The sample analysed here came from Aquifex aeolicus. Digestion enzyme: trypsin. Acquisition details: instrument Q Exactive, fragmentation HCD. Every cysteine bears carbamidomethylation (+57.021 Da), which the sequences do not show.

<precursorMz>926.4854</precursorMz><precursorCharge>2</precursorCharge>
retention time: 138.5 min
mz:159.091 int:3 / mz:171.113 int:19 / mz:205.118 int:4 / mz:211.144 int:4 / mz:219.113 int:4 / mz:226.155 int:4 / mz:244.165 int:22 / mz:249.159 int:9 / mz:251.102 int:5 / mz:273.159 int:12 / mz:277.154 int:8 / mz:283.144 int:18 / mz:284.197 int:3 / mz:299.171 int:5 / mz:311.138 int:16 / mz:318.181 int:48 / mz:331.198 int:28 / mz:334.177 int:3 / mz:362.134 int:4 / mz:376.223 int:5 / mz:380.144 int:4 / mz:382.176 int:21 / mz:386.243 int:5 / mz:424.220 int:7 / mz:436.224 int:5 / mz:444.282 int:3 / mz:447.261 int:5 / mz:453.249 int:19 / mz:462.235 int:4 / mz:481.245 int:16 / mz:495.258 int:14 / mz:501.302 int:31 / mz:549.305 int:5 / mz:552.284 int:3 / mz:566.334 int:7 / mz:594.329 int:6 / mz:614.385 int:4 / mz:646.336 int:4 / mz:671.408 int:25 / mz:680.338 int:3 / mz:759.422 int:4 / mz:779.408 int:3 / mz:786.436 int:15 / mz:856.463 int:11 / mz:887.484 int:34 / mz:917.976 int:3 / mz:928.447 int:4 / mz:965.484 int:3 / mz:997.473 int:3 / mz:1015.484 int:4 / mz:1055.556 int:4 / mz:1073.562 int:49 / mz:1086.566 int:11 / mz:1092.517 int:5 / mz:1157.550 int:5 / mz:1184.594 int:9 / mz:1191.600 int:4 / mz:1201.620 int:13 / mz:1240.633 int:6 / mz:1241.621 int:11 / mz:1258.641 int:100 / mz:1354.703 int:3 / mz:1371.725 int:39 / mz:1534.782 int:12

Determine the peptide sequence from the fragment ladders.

The 2+ precursor at m/z 926.4854 corresponds to a neutral mass of 1850.956 Da.

y ladder, starting at 19.018 for water plus a proton, read from the C-terminus:
y2 244.165: +225.147 = perhaps K + P (order unknown)
y3 331.198: +87.033 = S
y4 444.282: +113.084 = L/I
y5 501.302: +57.020 = G
y6 614.385: +113.083 = L/I
y7 671.408: +57.023 = G
y8 786.436: +115.028 = D
y9 887.484: +101.048 = T
y10 1073.562: +186.078 = W
y11 1201.620: +128.058 = Q
y12 1258.641: +57.021 = G
y13 1371.725: +113.084 = L/I
y14 1534.782: +163.057 = Y
MH+ minus the last y ion: 317.18 = residues not identified by this step

Beginning at a proton (1.007), read the b ions from the N-terminus:
b2 171.113: +170.106 = perhaps A + V, or G + L/I (order unknown)
b3 318.181: +147.068 = F
b4 481.245: +163.064 = Y
b5 594.329: +113.084 = L/I
b7 779.408: +185.079 = perhaps A + N, or G + Q (order unknown)
b8 965.484: +186.076 = W

What the steps support is [170.106 Da]FYLGQWTDGLGLS[225.147 Da]; they leave the rest open. Read L as L or I.

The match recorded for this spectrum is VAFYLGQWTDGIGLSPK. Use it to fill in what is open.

VA weighs 170.106, for the gap of 170.106.
PK weighs 225.148, for the gap of 225.147.
The whole peptide comes to 1850.957 Da, against 1850.956 measured.

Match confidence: very high
Fragment assignments:
y12: 1258.641
y10: 1073.562
b3: 318.181
y13: 1371.725
y9: 887.484
y5: 501.302
y3: 331.198
y7: 671.408
y2: 244.165
AFY internal: 382.176
a4: 453.249
b2: 171.113
FY-CO internal: 283.144
FY internal: 311.138
b4: 481.245
y8: 786.436
AFYL internal: 495.258
y11: 1201.620
y14: 1534.782
y12-NH3: 1241.621
y11-NH3: 1184.594
YL-CO internal: 249.159
YL internal: 277.154
FYL internal: 424.220
a5: 566.334
b5: 594.329
y12-H2O: 1240.633
LGQ internal: 299.171
AF internal: 219.113
YLGQ internal: 462.235
y2-H2O: 226.155
y10-H2O: 1055.556
y6: 614.385
b8: 965.484
p-NH3^2: 917.976
y13-NH3: 1354.703
IGL internal: 284.197
YLG internal: 334.177
immonium W: 159.091
y4: 444.282
b7: 779.408